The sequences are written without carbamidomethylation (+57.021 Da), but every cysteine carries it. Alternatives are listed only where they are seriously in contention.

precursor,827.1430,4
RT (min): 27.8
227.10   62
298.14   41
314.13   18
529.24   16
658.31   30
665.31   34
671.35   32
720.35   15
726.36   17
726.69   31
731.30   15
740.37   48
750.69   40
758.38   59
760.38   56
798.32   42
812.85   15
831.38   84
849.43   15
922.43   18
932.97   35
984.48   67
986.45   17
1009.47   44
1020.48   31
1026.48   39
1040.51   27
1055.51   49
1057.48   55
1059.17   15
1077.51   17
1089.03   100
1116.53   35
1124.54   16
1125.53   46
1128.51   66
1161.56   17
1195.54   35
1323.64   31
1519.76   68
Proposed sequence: [+42.0106]-LREGTCPEAPTDECKPVKWCALSHHER (probable, 90%)
Elemental formula: C139H217N43O45S3
Theoretical neutral mass: 3304.5176 Da
Annotated peaks:
227.10   62 <?>
298.14   41 <PEA internal>
314.13   18 <PTD internal>
529.24   16 <?>
658.31   30 <?>
665.31   34 <y5>
671.35   32 <?>
720.35   15 <?>
726.36   17 <?>
726.69   31 <?>
731.30   15 <PTDECK internal>
740.37   48 <?>
750.69   40 <y18+++>
758.38   59 <?>
760.38   56 <y12++>
798.32   42 <?>
812.85   15 <?>
831.38   84 <?>
849.43   15 <y7>
922.43   18 <?>
932.97   35 <?>
984.48   67 <?>
986.45   17 <?>
1009.47   44 <y8>
1020.48   31 <?>
1026.48   39 <y16++>
1040.51   27 <?>
1055.51   49 <?>
1057.48   55 <?>
1059.17   15 <?>
1077.51   17 <?>
1089.03   100 <?>
1116.53   35 <y18-H2O++>
1124.54   16 <?>
1125.53   46 <y18++>
1128.51   66 <?>
1161.56   17 <?>
1195.54   35 <y9>
1323.64   31 <y10>
1519.76   68 <y12>

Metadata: Origin (species): Homo sapiens. The sample: strain: primary adipose-derived stem cells; medium: StemPro E8 serum- and albumin-free medium; time: 24 h preconditioning; method: nanoUPLC C18 reversed phase, Q Exactive Plus, positive mode, label-free. These are HCD spectra.